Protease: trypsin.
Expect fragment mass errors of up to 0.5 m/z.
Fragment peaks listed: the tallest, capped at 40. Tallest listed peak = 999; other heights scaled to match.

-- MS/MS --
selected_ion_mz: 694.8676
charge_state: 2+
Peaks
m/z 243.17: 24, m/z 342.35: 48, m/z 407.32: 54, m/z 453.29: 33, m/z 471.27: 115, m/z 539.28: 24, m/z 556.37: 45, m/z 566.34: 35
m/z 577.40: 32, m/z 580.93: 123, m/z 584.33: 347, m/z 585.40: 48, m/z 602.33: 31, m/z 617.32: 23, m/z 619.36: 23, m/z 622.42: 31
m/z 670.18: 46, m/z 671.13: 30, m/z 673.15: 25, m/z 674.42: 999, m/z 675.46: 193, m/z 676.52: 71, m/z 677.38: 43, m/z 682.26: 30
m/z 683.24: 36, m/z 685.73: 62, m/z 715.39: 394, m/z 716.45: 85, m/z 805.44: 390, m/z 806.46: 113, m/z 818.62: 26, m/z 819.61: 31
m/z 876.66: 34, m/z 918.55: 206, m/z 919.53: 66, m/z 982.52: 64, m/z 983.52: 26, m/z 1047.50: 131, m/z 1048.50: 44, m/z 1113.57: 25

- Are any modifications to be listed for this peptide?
  No, none.

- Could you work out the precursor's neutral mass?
  Applying (m/z − 1.00728) × 2 yields 1387.721 Da.

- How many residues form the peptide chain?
  The peptide has 12 residues.

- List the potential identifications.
  DLLELMPGLMTR
Estimated probability: 99%
Could also be: none close

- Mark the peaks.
  342.35 b3, 407.32 y3, 453.29 b4-H2O, 471.27 b4, 556.37 a5, 566.34 b5-H2O, 577.40 y5, 580.93 y10++, 584.33 b5, 585.40 b5 M+1, 674.42 y6, 675.46 y6 M+1, 715.39 b6, 716.45 b6 M+1, 805.44 y7, 806.46 y7 M+1, 918.55 y8, 919.53 y8 M+1, 982.52 b9, 983.52 b9 M+1, 1047.50 y9, 1048.50 y9 M+1, 1113.57 b10